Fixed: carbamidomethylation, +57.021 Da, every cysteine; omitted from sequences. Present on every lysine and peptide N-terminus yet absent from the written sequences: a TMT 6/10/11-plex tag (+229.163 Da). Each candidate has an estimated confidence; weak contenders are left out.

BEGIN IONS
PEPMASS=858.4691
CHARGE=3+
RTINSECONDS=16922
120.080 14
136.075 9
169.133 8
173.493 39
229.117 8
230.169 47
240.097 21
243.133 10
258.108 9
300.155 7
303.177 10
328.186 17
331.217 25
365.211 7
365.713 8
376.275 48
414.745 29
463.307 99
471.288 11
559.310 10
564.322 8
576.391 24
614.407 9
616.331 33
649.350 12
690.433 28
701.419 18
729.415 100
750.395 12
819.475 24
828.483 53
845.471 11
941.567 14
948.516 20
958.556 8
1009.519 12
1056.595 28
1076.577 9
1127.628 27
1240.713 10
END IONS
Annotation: 729.415 [b_5], 463.307 [y_2], 828.483 [b_6], 376.275 [y_1], 230.169 [cleaved tag], 616.331 [b_4], 1056.595 [b_8], 690.433 [y_4], 1127.628 [b_9], 331.217 [b_1], 576.391 [y_3], 819.475 [y_5], 240.097 [int. EQ-H2O], 948.516 [y_6], 701.419 [a_5], 328.186 [int. VLD], 941.567 [b_7], 750.395 [y_11-H2O 2+], 243.133 [int. LE], 1240.713 [b_10], 559.310 [b_3], 1076.577 [y_7], 258.108 [int. EQ], 229.117 [int. LD], 300.155 [int. LDA]
Proposed peptide: TPMGIVLDALEQQEENISK
Confidence: secure, 99%
Other candidates: none found
Molecular formula: C106[13C]8H191N25[15N]2O37S; Cleavages seen: 16 of 18; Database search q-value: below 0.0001; Precursor neutral mass: 2572.385 Da; Order taken from the database: P2-M3, E11-Q12

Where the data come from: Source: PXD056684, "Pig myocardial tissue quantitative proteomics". The sample was prepared from Sus scrofa domesticus. Experimental condition: strain: Large White; material: myocardial tissue. The digest was prepared with trypsin. Instrument and fragmentation method: Orbitrap Fusion, HCD.